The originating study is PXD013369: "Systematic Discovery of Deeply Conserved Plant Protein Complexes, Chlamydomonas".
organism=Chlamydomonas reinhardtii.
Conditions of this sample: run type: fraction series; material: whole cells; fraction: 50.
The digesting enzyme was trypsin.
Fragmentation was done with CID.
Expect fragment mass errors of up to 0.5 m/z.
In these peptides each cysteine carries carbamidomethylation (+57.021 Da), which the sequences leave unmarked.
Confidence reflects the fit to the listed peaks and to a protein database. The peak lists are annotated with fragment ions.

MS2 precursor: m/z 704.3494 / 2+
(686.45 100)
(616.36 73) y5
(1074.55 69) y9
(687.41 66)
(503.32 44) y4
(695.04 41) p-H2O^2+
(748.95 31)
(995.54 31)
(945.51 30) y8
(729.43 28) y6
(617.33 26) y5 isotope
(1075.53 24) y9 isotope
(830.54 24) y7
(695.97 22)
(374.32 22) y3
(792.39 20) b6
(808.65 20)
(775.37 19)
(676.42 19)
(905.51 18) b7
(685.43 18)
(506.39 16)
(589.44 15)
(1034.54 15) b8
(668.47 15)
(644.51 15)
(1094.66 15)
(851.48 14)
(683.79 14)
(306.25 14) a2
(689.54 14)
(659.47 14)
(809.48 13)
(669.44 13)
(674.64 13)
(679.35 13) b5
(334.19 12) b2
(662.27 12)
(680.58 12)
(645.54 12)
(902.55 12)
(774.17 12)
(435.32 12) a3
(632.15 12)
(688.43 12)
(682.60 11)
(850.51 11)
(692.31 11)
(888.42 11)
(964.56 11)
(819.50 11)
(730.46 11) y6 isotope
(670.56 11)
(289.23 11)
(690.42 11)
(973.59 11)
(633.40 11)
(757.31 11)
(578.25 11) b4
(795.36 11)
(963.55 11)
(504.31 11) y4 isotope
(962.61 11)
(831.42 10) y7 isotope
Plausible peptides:
#1 WFEDTLLEAQR [high]
Modifications: none
Molecular formula: C64H94N16O20
Calculated mass: 1406.6830 Da
Precursor mass error: +0.9 ppm
Explained intensity: 41%
Protein: Uncharacterized protein (CHLRE_12g536500v5, A0A2K3D575)
Species: Chlamydomonas reinhardtii
Neutral mass: 1406.684 Da
Order not shown by the fragments: W1-F2, A9-R11